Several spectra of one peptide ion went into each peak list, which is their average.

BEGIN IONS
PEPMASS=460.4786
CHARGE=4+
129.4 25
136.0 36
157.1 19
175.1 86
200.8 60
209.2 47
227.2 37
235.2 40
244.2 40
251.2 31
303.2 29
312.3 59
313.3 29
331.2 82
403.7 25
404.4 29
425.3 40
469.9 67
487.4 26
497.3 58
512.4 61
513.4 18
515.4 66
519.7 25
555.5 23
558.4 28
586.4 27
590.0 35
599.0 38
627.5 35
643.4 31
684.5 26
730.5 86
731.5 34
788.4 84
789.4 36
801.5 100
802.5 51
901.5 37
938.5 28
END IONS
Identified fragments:
- 175.1: y(1)
- 227.2: b(2)-NH3
- 244.2: b(2)
- 303.2: a(3)
- 312.3: y(2)
- 331.2: b(3)
- 425.3: y(3)
- 469.9: y(8)^2
- 487.4: a(5)
- 497.3: b(5)-H2O
- 512.4: y(4)
- 513.4: y(4)+i
- 515.4: b(5)
- 519.7: b(10)^2
- 555.5: b(11)^2
- 558.4: a(6)
- 586.4: b(6)
- 599.0: b(12)^2
- 627.5: y(11)^2
- 643.4: y(5)
- 730.5: y(6)
- 731.5: y(6)+i
- 788.4: b(8)
- 789.4: b(8)+i
- 801.5: y(7)
- 802.5: y(7)+i
- 901.5: b(9)
- 938.5: y(8)
Suggested sequence: SRSPSASDLHASMSLHR
Reliability: firm, 99%
Formula: C74H123N27O26S
Bonds covered: 13 of 16

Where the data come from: The sample comes from Zea mays. Precursors were fragmented using HCD. Fragment masses are of low resolution, good to about 0.5 m/z.